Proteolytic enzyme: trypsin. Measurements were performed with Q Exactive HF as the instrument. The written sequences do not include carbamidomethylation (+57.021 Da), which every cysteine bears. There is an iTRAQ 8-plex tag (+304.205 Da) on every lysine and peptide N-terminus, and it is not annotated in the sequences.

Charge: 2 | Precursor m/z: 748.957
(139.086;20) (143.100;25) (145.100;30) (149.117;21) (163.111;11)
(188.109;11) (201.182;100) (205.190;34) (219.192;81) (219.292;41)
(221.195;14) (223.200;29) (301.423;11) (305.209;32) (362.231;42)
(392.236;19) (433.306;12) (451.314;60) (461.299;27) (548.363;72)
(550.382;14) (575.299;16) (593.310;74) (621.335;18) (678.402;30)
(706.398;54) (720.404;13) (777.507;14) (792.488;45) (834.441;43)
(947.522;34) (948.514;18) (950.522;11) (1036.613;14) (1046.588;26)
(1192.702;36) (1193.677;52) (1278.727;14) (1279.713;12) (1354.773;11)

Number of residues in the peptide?
8 residues in total.

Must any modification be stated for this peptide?
The answer is no.

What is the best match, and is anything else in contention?
GVCVNLVK
Probability correct: 99%

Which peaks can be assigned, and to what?
305.209	cleaved tag
362.231	b1
433.306	a2
451.314	y1
461.299	b2
550.382	y2
621.335	b3
720.404	b4
777.507	y4
834.441	b5
947.522	b6
1036.613	y6
1046.588	b7

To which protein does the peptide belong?
Putative eukaryotic translation initiation factor 4 gamma 1-like isoform X2 (C7M84_020126, A0A3R7PWX2), residues 1061 to 1068.

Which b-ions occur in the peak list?
b1, b2, b3, b4, b5, b6 and b7.

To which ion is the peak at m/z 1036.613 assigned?
m/z 1036.613, ion y6, the last 6 residues (CVNLVK), charge 1+.

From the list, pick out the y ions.
y1, y2, y4 and y6.